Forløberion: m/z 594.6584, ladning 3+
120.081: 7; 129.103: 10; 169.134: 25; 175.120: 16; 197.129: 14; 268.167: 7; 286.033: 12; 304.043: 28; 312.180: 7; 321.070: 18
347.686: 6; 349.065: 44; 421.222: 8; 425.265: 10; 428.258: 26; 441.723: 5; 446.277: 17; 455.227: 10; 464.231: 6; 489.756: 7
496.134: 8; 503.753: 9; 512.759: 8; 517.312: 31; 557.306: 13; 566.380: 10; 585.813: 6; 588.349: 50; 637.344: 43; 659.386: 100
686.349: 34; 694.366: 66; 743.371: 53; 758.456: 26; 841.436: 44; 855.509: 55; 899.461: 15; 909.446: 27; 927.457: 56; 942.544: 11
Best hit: ARETVEGPSPVAAATVAR (prob. 99%)
Modifications: none
Theoretical neutral mass: 1780.9432 Da
Precursor mass error: +5.7 ppm
Backbone bonds with an ion: 11 of 17
Taxon: Nitratidesulfovibrio vulgaris
Order not fixed by the main ion series: A1-V5, T15-A17
Ions assigned: 175.12 y1 +R, 446.28 y4 +TVA, 517.31 y5 +A, 588.35 y6 +A, 659.39 y7 +A, 758.46 y8 +V, 855.51 y9 +P, 428.26 y9^2+, 942.54 y10 +S, 557.31 b5, 686.35 b6 +E, 743.37 b7 +G, 927.46 b9 +PS, 464.23 b9^2+, 512.76 b10^2+ +P, 909.45 b9-18, 455.23 b9-18^2+, 503.75 b10-18^2+, 899.46 a9, 169.13 internal PV-28, 197.13 internal PV, 268.17 internal PVA

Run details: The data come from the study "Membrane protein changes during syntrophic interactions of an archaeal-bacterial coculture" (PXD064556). The study covers Nitratidesulfovibrio vulgaris str. Hildenborough and Methanococcus maripaludis S2. Sample details: material: whole cells; medium: CCMA medium, anaerobic, 37 °C; time: stationary phase. Proteolysis: trypsin. Fragmentation by HCD; spectra measured on Orbitrap Exploris 480.